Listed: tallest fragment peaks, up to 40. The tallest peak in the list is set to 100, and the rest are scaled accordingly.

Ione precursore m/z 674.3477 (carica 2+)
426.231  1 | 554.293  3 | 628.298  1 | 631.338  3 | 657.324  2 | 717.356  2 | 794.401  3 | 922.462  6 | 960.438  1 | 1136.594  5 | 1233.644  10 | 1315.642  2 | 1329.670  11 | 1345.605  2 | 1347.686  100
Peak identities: y6 at 631.338 | y7 +Y at 794.401 | y8 +Q at 922.462 | y9 +K[+86.0368] at 1136.594 | y10 +P at 1233.644 | b3 +NPK[+86.0368] at 426.231 | b4 +Q at 554.293 | b5 +Y at 717.356 | b7 +QD at 960.438 | precursor at 1347.686
Hits: {"NPK[+86.0368]QYQDLGAK": 0.90}
Mods: hydroxyisobutyrylation on K3 | Formula: C59H94N16O20 | Matched intensity: 88% | Cleavages seen: 6 of 10

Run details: Organism(s): Mus musculus. Sample conditions: material: kidney. The proteins had been digested by trypsin. Instrument of acquisition: timsTOF Pro. The peak lists were processed by MaxQuant, which moves fragments of known charge to their 1+ m/z.